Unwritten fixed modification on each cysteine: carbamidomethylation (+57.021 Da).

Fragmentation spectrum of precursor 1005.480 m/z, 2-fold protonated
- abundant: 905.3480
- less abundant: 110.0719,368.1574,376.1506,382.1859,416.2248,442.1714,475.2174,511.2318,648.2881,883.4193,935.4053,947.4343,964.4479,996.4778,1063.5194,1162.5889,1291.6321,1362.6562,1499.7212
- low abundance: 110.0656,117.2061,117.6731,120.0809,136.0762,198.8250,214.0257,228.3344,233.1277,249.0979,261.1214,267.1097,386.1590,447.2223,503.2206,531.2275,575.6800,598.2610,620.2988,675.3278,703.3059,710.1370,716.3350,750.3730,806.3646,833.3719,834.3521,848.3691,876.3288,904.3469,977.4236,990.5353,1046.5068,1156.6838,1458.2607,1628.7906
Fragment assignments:
| m/z | ion |
|---|---|
| 416.2248 | y4 |
| 716.3350 | y7 |
| 964.4479 | y9 |
| 1063.5194 | y10 |
| 1162.5889 | y11 |
| 1291.6321 | y12 |
| 1362.6562 | y13 |
| 1499.7212 | y14 |
| 750.3730 | y14++ |
| 1628.7906 | y15 |
| 883.4193 | y16++ |
| 382.1859 | b3 |
| 511.2318 | b4 |
| 648.2881 | b5 |
| 848.3691 | b7 |
| 947.4343 | b8 |
| 1046.5068 | b9 |
| 806.3646 | y15-NH3++ |
| 620.2988 | a5 |
| 996.4778 | parent-H2O++ |
| 249.0979 | int HE-H2O |
| 267.1097 | int HE |
| 110.0719 | imm. H |
| 120.0809 | imm. F |
Putative peptide: PFHEHAEVVFTANDSGPR - 99%
Modified residues: none; Calculated mass: 2008.9391 Da; Cleavages seen: 10 of 17; Species: Homo sapiens; Order not shown by the fragments: P1-F2, F10-T11, A12-D14, S15-R18

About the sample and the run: Source organism: Homo sapiens. For these spectra the fragmentation method was HCD.